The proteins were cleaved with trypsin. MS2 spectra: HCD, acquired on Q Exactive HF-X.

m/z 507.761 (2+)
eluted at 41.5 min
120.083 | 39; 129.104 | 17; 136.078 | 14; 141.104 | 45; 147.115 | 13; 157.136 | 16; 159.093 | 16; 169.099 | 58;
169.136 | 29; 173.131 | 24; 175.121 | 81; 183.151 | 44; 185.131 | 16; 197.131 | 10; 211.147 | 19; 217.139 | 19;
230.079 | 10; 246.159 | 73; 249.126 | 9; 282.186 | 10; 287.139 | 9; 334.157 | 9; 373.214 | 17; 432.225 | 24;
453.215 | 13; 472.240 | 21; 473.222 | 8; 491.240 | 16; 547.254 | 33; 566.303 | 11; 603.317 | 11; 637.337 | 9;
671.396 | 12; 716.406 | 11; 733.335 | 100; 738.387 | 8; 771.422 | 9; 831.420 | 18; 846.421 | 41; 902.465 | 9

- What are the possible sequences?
  APIWDAN(+0.98)AR
P(correct): 99%
Runners-up: none found

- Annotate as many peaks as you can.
  175.121: y1
246.159: y2
432.225: y4
547.254: y5
733.335: y6
846.421: y7
472.240: y8++
169.099: b2
282.186: b3
141.104: a2
183.151: PI-CO internal
211.147: PI internal
159.093: W immonium

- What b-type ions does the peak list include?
  b2 and b3.

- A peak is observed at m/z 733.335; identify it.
  The identity of the m/z 733.335 peak is y6: the last 6 residues (WDANAR), charge 1+.